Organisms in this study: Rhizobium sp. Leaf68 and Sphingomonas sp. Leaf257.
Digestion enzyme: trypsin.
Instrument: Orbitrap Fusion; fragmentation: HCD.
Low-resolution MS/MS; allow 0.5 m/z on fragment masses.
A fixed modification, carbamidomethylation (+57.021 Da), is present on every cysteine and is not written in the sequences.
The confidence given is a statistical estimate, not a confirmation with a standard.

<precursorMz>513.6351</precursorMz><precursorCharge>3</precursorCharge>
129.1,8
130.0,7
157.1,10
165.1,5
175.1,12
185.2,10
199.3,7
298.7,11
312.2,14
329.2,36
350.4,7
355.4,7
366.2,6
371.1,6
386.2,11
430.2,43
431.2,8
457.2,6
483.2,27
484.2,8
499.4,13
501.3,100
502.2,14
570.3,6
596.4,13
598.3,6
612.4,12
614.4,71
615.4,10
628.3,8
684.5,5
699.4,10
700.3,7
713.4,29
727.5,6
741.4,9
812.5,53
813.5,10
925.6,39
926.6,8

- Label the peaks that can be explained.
  501.3 -> y5, 614.4 -> y6, 812.5 -> b8, 430.2 -> y4, 925.6 -> b9, 329.2 -> y3, 713.4 -> b7, 483.2 -> y5-H2O, 502.2 -> y5 isotope, 312.2 -> y3-NH3, 596.4 -> y6-H2O, 499.4 -> b5, 175.1 -> y1, 615.4 -> y6 isotope, 157.1 -> y1-H2O or a2, 813.5 -> b8 isotope, 185.2 -> b2, 431.2 -> y4 isotope, 484.2 -> y5-H2O isotope, 926.6 -> b9 isotope, 355.4 -> y7-H2O++, 598.3 -> b6, 570.3 -> a6, 727.5 -> y7, 165.1 -> y3++

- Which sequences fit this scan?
  ALEKGVDVLIATPGR
Posterior probability: 99%

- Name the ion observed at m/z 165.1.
  For m/z 165.1, the assignment is y3++: the last 3 residues (PGR), charge 2+.

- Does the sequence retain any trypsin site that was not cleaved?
  Yes, 1; the enzyme did not cut after K4.

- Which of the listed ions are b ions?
  b2, b5, b6, b7, b8 and b9.